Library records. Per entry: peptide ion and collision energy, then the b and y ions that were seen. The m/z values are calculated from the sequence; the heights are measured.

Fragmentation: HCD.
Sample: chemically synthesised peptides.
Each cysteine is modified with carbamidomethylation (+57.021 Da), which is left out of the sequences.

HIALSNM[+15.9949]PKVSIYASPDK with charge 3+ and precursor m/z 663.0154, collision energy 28
1. 147.113(6) [y1]
2. 251.150(50) [b2]
3. 262.140(2) [y2]
4. 322.187(5) [b3]
5. 359.193(24) [y3]
6. 392.195(2) [b7^2]
7. 435.271(3) [b4]
8. 446.225(9) [y4]
9. 517.262(3) [y5]
10. 522.303(3) [b5]
11. 554.306(3) [y10^2]
12. 602.832(5) [y11^2]
13. 636.346(7) [b6]
14. 676.350(2) [y12^2]
15. 680.325(5) [y6]
16. 733.371(3) [y13^2]
17. 735.892(2) [b13^2]
18. 776.887(7) [y14^2]
19. 783.382(8) [b7]
20. 793.409(2) [y7]
21. 814.927(4) [b15^2]
22. 833.429(9) [y15^2]
23. 868.948(100) [y16^2]
24. 880.441(11) [y8]
25. 920.967(3) [b17^2]
26. 925.490(25) [y17^2]
27. 979.509(8) [y9]
28. 1204.657(7) [y11]

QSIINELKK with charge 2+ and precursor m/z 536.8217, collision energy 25
1. 147.113(83) [y1]
2. 216.098(33) [b2]
3. 275.208(17) [y2]
4. 329.182(17) [b3]
5. 388.292(17) [y3]
6. 429.276(17) [y7^2]
7. 631.377(100) [y5]
8. 744.461(100) [y6]
9. 857.545(67) [y7]
10. 944.578(17) [y8]

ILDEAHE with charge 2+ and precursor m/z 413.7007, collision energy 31
1. 227.175(12) [b2]
2. 285.119(100) [y2]
3. 356.156(32) [y3]
4. 485.199(16) [y4]
5. 600.226(71) [y5]
6. 713.310(57) [y6]

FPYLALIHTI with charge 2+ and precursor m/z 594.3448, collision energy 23
1. 132.102(4) [y1]
2. 233.150(18) [y2]
3. 245.128(30) [b2]
4. 370.208(19) [y3]
5. 408.192(24) [b3]
6. 472.284(11) [y8^2]
7. 478.274(19) [b8^2]
8. 483.293(8) [y4]
9. 520.811(100) [y9^2]
10. 528.797(39) [b9^2]
11. 592.313(12) [b5]
12. 596.377(17) [y5]
13. 667.414(39) [y6]
14. 705.397(11) [b6]
15. 780.498(27) [y7]
16. 818.481(10) [b7]
17. 943.561(52) [y8]
18. 955.540(14) [b8]
19. 1040.614(10) [y9]

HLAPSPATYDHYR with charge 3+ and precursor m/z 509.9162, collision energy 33
1. 175.119(15) [y1]
2. 238.124(11) [y3^2]
3. 251.150(65) [b2]
4. 295.638(4) [y4^2]
5. 302.166(6) [b6^2]
6. 322.187(43) [b3]
7. 337.685(4) [b7^2]
8. 338.182(13) [y2]
9. 377.169(10) [y5^2]
10. 388.208(4) [b8^2]
11. 427.693(11) [y6^2]
12. 463.212(3) [y7^2]
13. 475.241(65) [y3]
14. 506.272(100) [b5]
15. 511.738(37) [y8^2]
16. 555.254(5) [y9^2]
17. 590.268(37) [y4]
18. 595.783(1) [b11^2]
19. 603.781(11) [y10^2]
20. 639.299(8) [y11^2]
21. 674.362(10) [b7]
22. 753.331(38) [y5]
23. 775.410(3) [b8]
24. 854.379(60) [y6]
25. 925.416(34) [y7]
26. 1022.469(18) [y8]
27. 1109.501(5) [y9]
28. 1206.554(2) [y10]